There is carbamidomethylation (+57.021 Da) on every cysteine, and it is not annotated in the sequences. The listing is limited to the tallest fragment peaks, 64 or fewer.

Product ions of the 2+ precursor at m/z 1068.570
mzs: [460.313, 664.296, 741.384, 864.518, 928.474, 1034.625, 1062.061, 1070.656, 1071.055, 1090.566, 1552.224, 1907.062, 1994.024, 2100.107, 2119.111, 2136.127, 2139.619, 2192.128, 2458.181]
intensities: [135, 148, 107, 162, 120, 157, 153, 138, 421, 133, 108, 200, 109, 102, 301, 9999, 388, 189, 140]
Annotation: 460.313 [y4], 864.518 [y7], 1034.625 [y9], 1907.062 [y17], 664.296 [b6], 2136.127 [precursor]
Best candidate: NDSSFLSTLHAVYLQVLTK [90%]
Elemental formula: C97H154N24O30 | Explained intensity: 82% | Source protein: mRNA-decapping enzyme 1A (Dcp1a, Q91YD3) | Taxon: Mus musculus | Measured neutral mass: 2135.125 Da

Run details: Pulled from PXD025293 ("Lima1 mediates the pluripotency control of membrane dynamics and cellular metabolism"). organism=Mus musculus. Recorded for this sample: treatment: proximity-dependent biotinylation of Lima1 interactors; extract: anti-biotin antibody enrichment of biotinylated peptides. The proteins had been digested by trypsin. These spectra were measured on timsTOF Pro. Fragment m/z values are singly charged equivalents where a charge could be assigned, and as recorded otherwise.